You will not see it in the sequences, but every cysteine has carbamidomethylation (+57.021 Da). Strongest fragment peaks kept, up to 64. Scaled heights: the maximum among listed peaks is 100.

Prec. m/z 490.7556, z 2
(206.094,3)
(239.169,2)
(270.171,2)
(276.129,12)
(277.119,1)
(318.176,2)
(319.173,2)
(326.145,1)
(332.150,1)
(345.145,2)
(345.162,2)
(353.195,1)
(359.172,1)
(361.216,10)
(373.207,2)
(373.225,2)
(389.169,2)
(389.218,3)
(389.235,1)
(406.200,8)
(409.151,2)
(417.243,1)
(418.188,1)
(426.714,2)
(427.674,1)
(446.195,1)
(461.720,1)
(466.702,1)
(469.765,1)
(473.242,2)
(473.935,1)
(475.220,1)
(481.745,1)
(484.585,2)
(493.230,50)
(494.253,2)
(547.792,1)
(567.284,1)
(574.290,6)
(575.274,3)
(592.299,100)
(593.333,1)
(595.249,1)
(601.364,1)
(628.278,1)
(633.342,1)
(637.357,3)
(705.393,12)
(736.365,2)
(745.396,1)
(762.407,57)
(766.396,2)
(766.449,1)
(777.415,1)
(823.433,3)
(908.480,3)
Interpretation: AFGIVSSSGR
Estimated confidence: almost certain, 99%
Also possible: none found
Modified residues: none; Molecular formula: C42H69N13O14; Calculated mass: 979.5087 Da; Precursor mass error: -12.3 ppm; Share of listed intensity explained: 79%; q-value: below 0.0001; Neutral mass: 979.497 Da
Matched peaks:
m/z 319.173: y3
m/z 406.200: y4
m/z 493.230: y5
m/z 592.299: y6
m/z 705.393: y7
m/z 353.195: y7++
m/z 762.407: y8
m/z 276.129: b3
m/z 389.218: b4
m/z 389.169: y4-NH3
m/z 475.220: y5-H2O
m/z 574.290: y6-H2O
m/z 575.274: y6-NH3
m/z 745.396: y8-NH3
m/z 481.745: parent-H2O++
m/z 318.176: FGI internal
m/z 417.243: FGIV internal

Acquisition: Protease used: trypsin.